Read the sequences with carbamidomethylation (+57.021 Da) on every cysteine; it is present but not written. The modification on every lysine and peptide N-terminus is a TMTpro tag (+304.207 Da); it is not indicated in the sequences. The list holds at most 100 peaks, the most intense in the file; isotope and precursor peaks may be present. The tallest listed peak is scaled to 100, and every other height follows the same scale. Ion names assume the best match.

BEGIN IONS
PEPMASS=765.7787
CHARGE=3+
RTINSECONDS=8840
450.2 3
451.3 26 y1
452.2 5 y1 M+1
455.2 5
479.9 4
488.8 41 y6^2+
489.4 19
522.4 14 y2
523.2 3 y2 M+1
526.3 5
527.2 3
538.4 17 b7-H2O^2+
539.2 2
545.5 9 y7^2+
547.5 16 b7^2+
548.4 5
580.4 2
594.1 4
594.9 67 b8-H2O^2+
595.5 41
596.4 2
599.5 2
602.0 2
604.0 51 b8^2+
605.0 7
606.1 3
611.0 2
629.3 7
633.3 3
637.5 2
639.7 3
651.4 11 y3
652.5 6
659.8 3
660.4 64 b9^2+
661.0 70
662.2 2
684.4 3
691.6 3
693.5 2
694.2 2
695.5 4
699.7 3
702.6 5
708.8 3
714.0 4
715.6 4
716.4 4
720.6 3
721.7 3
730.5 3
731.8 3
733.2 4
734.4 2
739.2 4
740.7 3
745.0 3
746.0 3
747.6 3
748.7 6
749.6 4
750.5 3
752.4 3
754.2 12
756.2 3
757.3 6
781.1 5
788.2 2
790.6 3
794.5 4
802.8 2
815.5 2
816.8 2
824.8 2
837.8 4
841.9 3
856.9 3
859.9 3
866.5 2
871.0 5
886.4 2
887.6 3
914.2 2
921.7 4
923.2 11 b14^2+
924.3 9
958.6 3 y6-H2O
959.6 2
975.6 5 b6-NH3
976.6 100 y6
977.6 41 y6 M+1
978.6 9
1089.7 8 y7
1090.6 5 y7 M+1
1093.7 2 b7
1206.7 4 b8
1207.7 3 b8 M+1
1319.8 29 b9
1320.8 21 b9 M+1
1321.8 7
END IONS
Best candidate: LIMAMQTLIPIDEAK - 99%
PTMs: only the fixed ones
Elemental formula: C91[13C]14H181N19[15N]4O28S2
Error: -4.2 ppm
Share of listed intensity explained: 58%
Bond coverage: 6 of 14
Organism: Homo sapiens
Neutral mass: 2294.314 Da

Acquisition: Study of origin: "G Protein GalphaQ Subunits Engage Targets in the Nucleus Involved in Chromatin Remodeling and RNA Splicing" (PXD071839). Organism of origin: Homo sapiens. Recorded for this sample: strain: HEK293A; material: cells; extract: streptavidin pulldown of biotinylated proteins; multiplexed conditions: Galphaq(Q209L)-TurboID, Galphaq(wild type)-TurboID, TurboID-CaaX control. Enzyme used for proteolysis: trypsin. MS/MS on Orbitrap Fusion, fragmentation by CID. Fragments were measured at unit resolution, so match them within 0.5 m/z.